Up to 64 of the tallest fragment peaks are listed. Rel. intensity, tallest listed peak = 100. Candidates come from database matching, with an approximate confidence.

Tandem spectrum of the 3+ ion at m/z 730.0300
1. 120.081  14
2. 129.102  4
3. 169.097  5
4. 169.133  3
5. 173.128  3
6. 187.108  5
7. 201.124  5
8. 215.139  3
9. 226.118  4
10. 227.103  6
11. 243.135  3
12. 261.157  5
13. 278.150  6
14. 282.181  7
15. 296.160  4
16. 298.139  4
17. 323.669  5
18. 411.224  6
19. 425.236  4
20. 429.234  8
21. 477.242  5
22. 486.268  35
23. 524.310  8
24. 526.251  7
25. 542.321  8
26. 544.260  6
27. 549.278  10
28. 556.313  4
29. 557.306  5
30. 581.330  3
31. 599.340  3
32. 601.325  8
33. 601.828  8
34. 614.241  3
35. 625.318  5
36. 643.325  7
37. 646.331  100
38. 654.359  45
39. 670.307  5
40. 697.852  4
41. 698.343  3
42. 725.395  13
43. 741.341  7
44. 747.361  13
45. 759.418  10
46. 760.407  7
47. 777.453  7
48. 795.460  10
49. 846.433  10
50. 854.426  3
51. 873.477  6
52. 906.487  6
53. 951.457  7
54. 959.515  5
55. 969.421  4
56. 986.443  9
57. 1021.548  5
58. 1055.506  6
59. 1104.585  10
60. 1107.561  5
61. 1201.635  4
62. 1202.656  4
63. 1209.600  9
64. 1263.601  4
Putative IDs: {"VSLEDVNDNPPTFIPPNYR at M+1": "90%"}
Modifications: none
Chemical formula: C98H147N25O32
Theoretical neutral mass: 2186.0644 Da
Matched intensity: 49%
Backbone bonds with an ion: 10 of 18
Protein: Protocadherin Fat 1 (FAT1, Q14517)
Protein positions: 915-933
Species: Homo sapiens
Residues the ladder does not order: V1-S2, L3-E4, N7-N9, P11-T12, P16-R19
Peak annotations: Imm-F at 120.081 | b2-H2O at 169.097 | int. SL-CO at 173.128 | b2 at 187.108 | int. SL at 201.124 | int. LE-CO at 215.139 | int. LE at 243.135 | int. PPT-H2O at 278.150 | b3-H2O at 282.181 | int. PPT at 296.160 | y5^2 at 323.669 | b4-H2O at 411.224 | b4 at 429.234 | b5-H2O at 526.251 | b5 at 544.260 | y4 at 549.278 | int. PPTFI at 556.313 | y10^2 at 601.325 | y10^2 iso1 at 601.828 | b6-H2O at 625.318 | b6 at 643.325 | y5 at 646.331 | y6 at 759.418 | y7 at 906.487 | b9-NH3 at 969.421 | b9 at 986.443 | y9 at 1104.585 | y10 at 1201.635
Apparently also in the isolation window: LDVTLGPVPEIGGSEAPAPQNK, charge 3, m/z 730.39; its peaks: y2 at 261.157 | y4 at 486.268 | b5 at 542.321 | y5 at 557.306 | b6 at 599.340 | y6 at 654.359 | y7 at 725.395 | b8 at 795.460 | y11 at 1055.506

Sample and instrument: Source species: Homo sapiens. Enzyme: trypsin. Fragmentation by HCD.